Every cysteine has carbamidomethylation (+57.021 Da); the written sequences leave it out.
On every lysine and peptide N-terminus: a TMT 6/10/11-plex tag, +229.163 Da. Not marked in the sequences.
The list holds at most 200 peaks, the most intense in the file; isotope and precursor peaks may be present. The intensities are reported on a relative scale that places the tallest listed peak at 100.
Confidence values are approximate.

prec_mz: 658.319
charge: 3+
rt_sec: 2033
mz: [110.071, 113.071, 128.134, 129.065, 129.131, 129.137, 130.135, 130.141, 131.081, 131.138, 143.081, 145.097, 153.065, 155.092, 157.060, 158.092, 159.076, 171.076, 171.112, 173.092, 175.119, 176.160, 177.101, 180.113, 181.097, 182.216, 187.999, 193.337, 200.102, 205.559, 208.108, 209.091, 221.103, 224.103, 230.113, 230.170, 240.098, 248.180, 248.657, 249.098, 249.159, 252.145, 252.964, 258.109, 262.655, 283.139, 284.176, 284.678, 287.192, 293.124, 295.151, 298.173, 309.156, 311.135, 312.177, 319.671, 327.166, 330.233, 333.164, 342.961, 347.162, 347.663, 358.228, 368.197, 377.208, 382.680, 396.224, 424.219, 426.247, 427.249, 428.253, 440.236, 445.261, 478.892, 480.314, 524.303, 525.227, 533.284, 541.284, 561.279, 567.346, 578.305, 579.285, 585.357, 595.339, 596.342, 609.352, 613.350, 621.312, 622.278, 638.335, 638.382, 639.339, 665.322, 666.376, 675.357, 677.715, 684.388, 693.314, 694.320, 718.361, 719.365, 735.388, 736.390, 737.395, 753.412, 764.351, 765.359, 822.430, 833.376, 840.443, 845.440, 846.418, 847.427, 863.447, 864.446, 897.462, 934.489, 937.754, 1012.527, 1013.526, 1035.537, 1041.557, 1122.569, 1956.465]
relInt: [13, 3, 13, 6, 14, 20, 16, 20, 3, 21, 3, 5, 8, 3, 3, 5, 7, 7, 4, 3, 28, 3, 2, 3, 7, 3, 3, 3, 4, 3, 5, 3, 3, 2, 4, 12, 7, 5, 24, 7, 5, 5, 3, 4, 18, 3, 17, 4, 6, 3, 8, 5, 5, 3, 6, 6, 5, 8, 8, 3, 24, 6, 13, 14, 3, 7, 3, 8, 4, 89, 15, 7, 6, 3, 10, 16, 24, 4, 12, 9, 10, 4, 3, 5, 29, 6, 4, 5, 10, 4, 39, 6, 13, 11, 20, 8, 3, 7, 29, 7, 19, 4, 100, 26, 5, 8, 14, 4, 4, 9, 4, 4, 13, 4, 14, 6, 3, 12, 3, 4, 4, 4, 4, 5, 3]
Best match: GAS(ph)PAASSTAQPPTQHR
P(correct): 99%
Other possibilities: -
Monoisotopic mass: 1971.9367 Da
Bonds covered: 16 of 16
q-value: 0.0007
Protein match: Interferon regulatory factor 2-binding protein 1 (IRF2BP1, Q8IU81)
Protein positions: 451-467
Measured neutral mass: 1971.935 Da
Residues the ladder does not order: none
Peak labels: 735.388 -> y6, 427.249 -> b3-H3PO4, 638.335 -> y5, 595.339 -> b5-H3PO4, 693.314 -> b5, 175.119 -> y1, 736.390 -> y6 M+1, 525.227 -> b3, 131.138 -> reporter, 130.141 -> reporter, 129.137 -> reporter, 666.376 -> b6-H3PO4, 718.361 -> y6-NH3, 130.135 -> reporter, 524.303 -> b4-H3PO4, 428.253 -> b3-H3PO4 M+1, 764.351 -> b6, 129.131 -> reporter, 368.197 -> y6++, 863.447 -> y7, 846.418 -> y7-NH3, 639.339 -> y5 M+1, 128.134 -> reporter, 358.228 -> b2, 110.071 -> imm(H), 934.489 -> y8, 541.284 -> y4, 230.170 -> intact tag, 665.322 -> a5, 621.312 -> y5-NH3, 561.279 -> int(PPTQH), 833.376 -> b7-H2O, 424.219 -> int(QPPT), 330.233 -> a2, 753.412 -> b7-H3PO4, 295.151 -> y2-NH3, 694.320 -> b5 M+1, 440.236 -> y3, 159.076 -> int(AS), 319.671 -> y5++, 596.342 -> b5-H3PO4 M+1, 287.192 -> b1, 312.177 -> y2, 864.446 -> y7 M+1, 327.166 -> int(PTQ), 158.092 -> y1-NH3, 145.097 -> int(TA-CO), 1122.569 -> y10, 309.156 -> int(PTQ-H2O), 737.395 -> y6 M+2, 622.278 -> b4, 1035.537 -> y9, 765.359 -> b6 M+1, 1012.527 -> b10-H3PO4, 200.102 -> int(AQ), 719.365 -> y6-NH3 M+1, 845.440 -> y7-H2O, 1013.526 -> b10-H3PO4 M+1, 847.427 -> y7-NH3 M+1, 840.443 -> b8-H3PO4, 230.113 -> int(TQ), 173.092 -> int(TA), 143.081 -> int(AA), 131.081 -> int(AS-CO)

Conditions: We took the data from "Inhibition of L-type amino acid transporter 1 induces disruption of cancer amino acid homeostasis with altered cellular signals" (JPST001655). Sample species: Homo sapiens. The sample: material: biliary tract cancer cells; strain: KKU-055; time: 30 min; extract: Fe(III)-IMAC phosphopeptide enrichment. Enzyme used for proteolysis: trypsin. The data come from Q Exactive.